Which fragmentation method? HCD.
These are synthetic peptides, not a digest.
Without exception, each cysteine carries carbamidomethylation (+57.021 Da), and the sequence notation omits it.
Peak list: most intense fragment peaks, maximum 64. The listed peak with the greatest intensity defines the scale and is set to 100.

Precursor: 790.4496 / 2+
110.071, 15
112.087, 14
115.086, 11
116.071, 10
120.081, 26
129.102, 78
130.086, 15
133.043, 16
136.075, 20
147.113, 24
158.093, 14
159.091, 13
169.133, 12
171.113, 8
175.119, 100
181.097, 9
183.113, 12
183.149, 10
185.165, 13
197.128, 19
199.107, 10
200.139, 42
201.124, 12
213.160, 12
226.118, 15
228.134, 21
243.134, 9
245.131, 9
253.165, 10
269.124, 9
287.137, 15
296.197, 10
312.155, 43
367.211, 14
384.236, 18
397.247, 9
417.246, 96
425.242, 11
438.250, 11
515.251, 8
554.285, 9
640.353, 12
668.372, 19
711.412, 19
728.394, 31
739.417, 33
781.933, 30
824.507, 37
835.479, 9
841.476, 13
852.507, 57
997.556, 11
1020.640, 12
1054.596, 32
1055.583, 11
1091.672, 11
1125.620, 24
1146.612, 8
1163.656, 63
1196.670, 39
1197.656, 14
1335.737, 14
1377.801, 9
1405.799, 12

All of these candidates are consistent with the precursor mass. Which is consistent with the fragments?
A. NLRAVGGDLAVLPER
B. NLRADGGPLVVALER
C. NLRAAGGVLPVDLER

The answer is C. Series b and y, matched ions: 7 for A, 8 for B and 15 for C.

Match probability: 99%
Fragment annotation:
m/z 112.087: immonium R-NH3
m/z 158.093: y1-NH3
m/z 169.133: internal-PV-CO
m/z 175.119: y1
m/z 185.165: internal-VL-CO
m/z 197.128: internal-PV
m/z 200.139: a2
m/z 213.160: internal-VL
m/z 228.134: b2
m/z 243.134: internal-LE
m/z 287.137: y2-NH3
m/z 312.155: internal-PVD
m/z 367.211: b3-NH3
m/z 384.236: b3
m/z 417.246: y3
m/z 425.242: internal-LPVD
m/z 438.250: b4-NH3
m/z 515.251: y4-NH3
m/z 554.285: internal-PVDLE
m/z 640.353: b7
m/z 668.372: y13-NH3^2
m/z 728.394: y6
m/z 739.417: b8
m/z 781.933: precursor-NH3^2
m/z 824.507: a9
m/z 835.479: b9-NH3
m/z 841.476: y7
m/z 852.507: b9
m/z 997.556: y9
m/z 1054.596: y10
m/z 1125.620: y11
m/z 1146.612: b12-NH3
m/z 1163.656: b12
m/z 1196.670: y12
m/z 1335.737: y13-NH3
m/z 1405.799: b14